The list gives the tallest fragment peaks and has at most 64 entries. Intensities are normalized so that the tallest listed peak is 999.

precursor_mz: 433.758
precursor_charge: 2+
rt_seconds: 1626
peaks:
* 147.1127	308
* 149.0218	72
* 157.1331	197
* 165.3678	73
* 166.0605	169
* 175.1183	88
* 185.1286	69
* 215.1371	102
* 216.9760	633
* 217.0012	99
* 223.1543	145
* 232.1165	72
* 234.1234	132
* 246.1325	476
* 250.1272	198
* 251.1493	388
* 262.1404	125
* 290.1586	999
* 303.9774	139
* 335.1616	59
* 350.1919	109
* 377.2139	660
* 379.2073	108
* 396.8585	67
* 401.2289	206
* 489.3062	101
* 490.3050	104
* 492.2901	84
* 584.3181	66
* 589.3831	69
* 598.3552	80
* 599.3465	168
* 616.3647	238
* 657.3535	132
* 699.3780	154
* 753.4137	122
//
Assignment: LHQLLDK (confidence 99%)
Modified residues: none | Calculated mass: 865.5022 Da | Matched intensity: 35% | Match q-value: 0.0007 | Protein match: Regulator of microtubule dynamics protein 1 (rmdn1, A7MBU4) | Location: 87-93 | Neutral mass: 865.501 Da | Order not fixed by the main ion series: none
Annotated peaks: 147.1127 = y1, 223.1543 = a2, 251.1493 = b2, 262.1404 = y2, 377.2139 = y6++, 379.2073 = b3, 492.2901 = b4, 598.3552 = y5-H2O, 599.3465 = y5-NH3, 616.3647 = y5, 753.4137 = y6

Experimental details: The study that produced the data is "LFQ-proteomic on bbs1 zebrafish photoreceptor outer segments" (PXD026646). The sample was sourced from Danio rerio. The sample: material: photoreceptor outer segments (retina); genotype: wild type sibling; time: adult, 5 months; extract: sucrose gradient enriched outer segments. The protein sample was treated with trypsin for digestion. MS/MS on Q Exactive HF, fragmentation by HCD.